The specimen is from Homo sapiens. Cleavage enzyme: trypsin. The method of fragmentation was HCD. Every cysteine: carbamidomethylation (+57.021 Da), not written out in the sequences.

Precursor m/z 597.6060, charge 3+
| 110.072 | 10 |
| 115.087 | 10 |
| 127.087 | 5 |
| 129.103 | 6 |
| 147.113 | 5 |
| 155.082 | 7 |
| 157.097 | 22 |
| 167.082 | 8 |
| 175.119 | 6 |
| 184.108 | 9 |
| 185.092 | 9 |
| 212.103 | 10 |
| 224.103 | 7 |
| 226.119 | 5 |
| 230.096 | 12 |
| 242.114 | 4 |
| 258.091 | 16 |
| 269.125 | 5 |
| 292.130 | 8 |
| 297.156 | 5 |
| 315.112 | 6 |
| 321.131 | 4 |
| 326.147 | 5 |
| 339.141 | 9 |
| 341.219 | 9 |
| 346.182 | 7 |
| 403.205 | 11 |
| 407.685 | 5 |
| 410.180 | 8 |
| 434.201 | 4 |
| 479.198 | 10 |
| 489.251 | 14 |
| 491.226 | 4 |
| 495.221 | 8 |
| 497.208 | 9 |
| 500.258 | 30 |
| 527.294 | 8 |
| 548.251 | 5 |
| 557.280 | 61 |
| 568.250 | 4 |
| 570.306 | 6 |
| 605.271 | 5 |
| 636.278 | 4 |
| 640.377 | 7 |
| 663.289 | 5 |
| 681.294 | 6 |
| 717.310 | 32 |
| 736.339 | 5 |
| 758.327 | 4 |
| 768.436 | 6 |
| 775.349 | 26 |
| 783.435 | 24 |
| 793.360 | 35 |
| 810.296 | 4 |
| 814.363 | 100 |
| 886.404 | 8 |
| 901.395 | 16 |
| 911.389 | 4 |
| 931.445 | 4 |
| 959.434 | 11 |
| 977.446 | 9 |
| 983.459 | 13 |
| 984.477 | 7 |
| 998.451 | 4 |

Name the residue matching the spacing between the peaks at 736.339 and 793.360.
Delta = 57.021; match: glycine (G) (residue mass 57.021).

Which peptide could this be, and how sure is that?
QPAPGGGGGGGPSPCGPGGGGR (confidence 99%)

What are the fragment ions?
y(9) 814.36 | y(7) 557.28 | b(11) 793.36 | y(8) 717.31 | y(6) 500.26 | b(11)-H2O 775.35 | int. PS-CO 157.10 | int. PC 258.09 | y(10) 901.40 | int. PC-CO 230.10 | y(5) 403.21 | b(13)-H2O 959.43 | int. PGG 212.10 | b(13) 977.45 | int. PS 185.09 | int. PS-H2O 167.08 | int. GPS-H2O 224.10 | int. PG 155.08 | y(4) 346.18 | int. PCG 315.11 | y(1) 175.12 | b(2) 226.12 | b(3) 297.16 | int. PG-CO 127.09 | b(8)-NH3 605.27 | int. PGGGG 326.15 | b(7)-NH3 548.25 | b(10) 736.34 | int. PGGG 269.13 | y(9)++ 407.69 | y(11) 998.45 | b(5)-NH3 434.20 | b(6)-NH3 491.23 | int. GPS 242.11

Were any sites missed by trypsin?
No missed cleavages.

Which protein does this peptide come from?
3'-5' RNA helicase YTHDC2 (YTHDC2, Q9H6S0), residues 11 to 32.

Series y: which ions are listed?
y1, y4, y5, y6, y7, y8, y9, y10 and y11.